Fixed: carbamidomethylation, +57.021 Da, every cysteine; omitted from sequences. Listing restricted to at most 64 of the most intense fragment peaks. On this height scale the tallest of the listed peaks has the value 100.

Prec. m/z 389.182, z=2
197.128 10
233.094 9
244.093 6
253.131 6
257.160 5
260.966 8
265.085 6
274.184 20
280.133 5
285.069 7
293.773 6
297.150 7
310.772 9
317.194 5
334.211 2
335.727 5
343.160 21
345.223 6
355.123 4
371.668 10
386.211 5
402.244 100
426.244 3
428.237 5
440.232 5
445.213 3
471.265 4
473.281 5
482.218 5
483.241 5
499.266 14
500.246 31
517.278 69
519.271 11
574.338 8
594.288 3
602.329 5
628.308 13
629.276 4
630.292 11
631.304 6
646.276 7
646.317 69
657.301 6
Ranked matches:
1. MEDGAVR	high, 99%
Modifications: none | Chemical formula: C30H52N10O12S | Explained intensity: 66% | Cleavages seen: 5 of 6 | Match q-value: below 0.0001 | Protein: Large ribosomal subunit protein uL6 (rplF, Q57CS3) | Location: 45-51 | Observed mass: 776.349 Da
Peak identities:
a2 233.094
DGA internal 244.093
y2-NH3 257.160
y2 274.184
DGAV internal 343.160
y3 345.223
y4 402.244
y5-H2O 499.266
y5-NH3 500.246
y5 517.278
y6-H2O 628.308
y6-NH3 629.276
y6 646.317

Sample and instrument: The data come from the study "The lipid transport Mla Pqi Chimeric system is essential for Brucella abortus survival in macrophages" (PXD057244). Source species: Brucella abortus. The study characterises Mpc, a lipid transport complex with homology to the Mla and Pqi systems, in Brucella abortus, looking at its roles in envelope stress tolerance, macrophage survival and outer membrane vesicle lipid composition. This proteomics dataset is a Strep-tag pull-down of MpcA from a strain carrying chromosomal MpcA-StrepTag, used to identify its interaction partners. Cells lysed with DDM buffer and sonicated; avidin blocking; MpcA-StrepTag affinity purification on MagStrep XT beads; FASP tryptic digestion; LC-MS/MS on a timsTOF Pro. Conditions of this sample: material: cell lysate; extract: Strep-tag affinity pull-down of MpcA (MagStrep XT beads). Proteolysis: trypsin. Which instrument? timsTOF Pro.